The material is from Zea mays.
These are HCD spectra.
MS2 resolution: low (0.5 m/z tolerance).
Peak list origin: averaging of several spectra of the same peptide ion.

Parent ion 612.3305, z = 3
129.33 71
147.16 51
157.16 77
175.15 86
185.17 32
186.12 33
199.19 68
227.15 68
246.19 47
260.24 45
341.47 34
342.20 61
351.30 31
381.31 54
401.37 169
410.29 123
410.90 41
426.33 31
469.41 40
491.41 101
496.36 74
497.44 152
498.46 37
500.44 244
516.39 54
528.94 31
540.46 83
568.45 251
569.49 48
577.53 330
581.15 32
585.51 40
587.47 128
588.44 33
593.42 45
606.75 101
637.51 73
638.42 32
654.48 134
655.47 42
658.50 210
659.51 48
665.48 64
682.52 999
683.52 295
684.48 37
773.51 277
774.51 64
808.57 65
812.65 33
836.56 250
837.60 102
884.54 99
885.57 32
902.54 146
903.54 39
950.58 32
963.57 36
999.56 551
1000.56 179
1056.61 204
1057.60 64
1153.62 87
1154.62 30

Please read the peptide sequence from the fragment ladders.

The precursor m/z of 612.3305 at charge 3+ translates to a neutral mass of 1833.970 Da.

y series, read from the C-terminus, starting from water plus a proton (19.018):
y1 175.15: +156.13 = R
y3 401.37: +226.22 = a gap consistent with E + P, or L/I + L/I
y4 516.39: +115.02 = D
y5 587.47: +71.08 = A
y6 658.50: +71.03 = A
y7 773.51: +115.01 = D
y8 902.54: +129.03 = E
y9 999.56: +97.02 = P
y10 1056.61: +57.05 = G
y11 1153.62: +97.01 = P
Step from the last y ion to MH+: 681.36 = a gap, not read here

Stepping through the b ions from the N-terminus, beginning from a proton (1.007):
b 426.33: +425.32 = a gap, not read here
b 497.44: +71.11 = A
b 568.45: +71.01 = A
b 682.52: +114.07 = N
b 836.56: +154.04 = a gap consistent with G + P

Result: (425.32 Da)AANPGPEDAAD(226.22 Da)R, incomplete where a mass is shown.

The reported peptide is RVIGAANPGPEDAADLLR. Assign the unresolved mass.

- RVIG: calculated 425.275, observed 425.32
- LL: calculated 226.168, observed 226.22
Total: 1833.970 Da calculated, 1833.970 Da from the precursor.

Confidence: high
Peak annotations: b7 at 682.52 | y9 at 999.56 | y11(2+) at 577.53 | b7 isotope at 683.52 | y7 at 773.51 | b6 at 568.45 | b9 at 836.56 | y9(2+) at 500.44 | y6 at 658.50 | y10 at 1056.61 | y9 isotope at 1000.56 | y3 at 401.37 | b5 at 497.44 | y8 at 902.54 | a7 at 654.48 | y5 at 587.47 | b9 isotope at 837.60 | y9-H2O(2+) at 491.41 | precursor-H2O(3+) at 606.75 | y8-H2O at 884.54 | y11 at 1153.62 | y1 at 175.15 | a6 at 540.46 | y1-H2O at 157.16 | y10 isotope at 1057.60 | b7-NH3 at 665.48 | y4 at 516.39 | y6 isotope at 659.51 | a5 at 469.41 | y8 isotope at 903.54 | y5 isotope at 588.44 | b3(2+) at 185.17 | b4 at 426.33 | y10(2+) at 528.94 | b3-H2O at 351.30 | y11 isotope at 1154.62